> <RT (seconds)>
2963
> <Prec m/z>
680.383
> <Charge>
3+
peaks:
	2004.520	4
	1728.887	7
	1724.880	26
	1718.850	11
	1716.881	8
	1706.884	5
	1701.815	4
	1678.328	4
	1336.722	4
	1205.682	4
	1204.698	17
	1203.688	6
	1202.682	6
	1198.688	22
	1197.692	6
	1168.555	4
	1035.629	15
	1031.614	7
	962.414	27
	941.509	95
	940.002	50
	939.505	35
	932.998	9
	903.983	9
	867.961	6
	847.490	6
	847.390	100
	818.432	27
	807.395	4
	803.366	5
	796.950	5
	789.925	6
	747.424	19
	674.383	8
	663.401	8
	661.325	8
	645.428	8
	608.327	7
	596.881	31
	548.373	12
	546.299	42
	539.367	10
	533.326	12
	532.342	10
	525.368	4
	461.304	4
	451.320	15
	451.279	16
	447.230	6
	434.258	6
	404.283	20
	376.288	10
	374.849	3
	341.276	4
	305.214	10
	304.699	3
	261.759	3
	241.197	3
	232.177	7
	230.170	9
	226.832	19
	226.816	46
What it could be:
1. (tmtpro)-VGAIK(tmtpro)N(deam)GEDVTGNR (very high)
Elemental formula: C74[13C]14H149N21[15N]4O29
Monoisotopic mass: 2038.1304 Da
Share of listed intensity explained: 39%
Bonds covered: 10 of 13
Organism: Bdellovibrio bacteriovorus
Precursor neutral mass: 2038.127 Da
Fragment matches: 305.214 (tag ion); 376.288 (a1); 404.283 (b1); 447.230 (y4); 461.304 (b2); 532.342 (b3); 539.367 (b5++); 546.299 (y5); 596.881 (b6++); 645.428 (b4); 661.325 (y6); 674.383 (parent-H2O+++); 747.424 (b9++); 789.925 (y12++); 818.432 (y13++); 847.390 (y8); 847.490 (b11++); 962.414 (y9)

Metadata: Protease used: trypsin. Acquisition instrument: Orbitrap Fusion Lumos.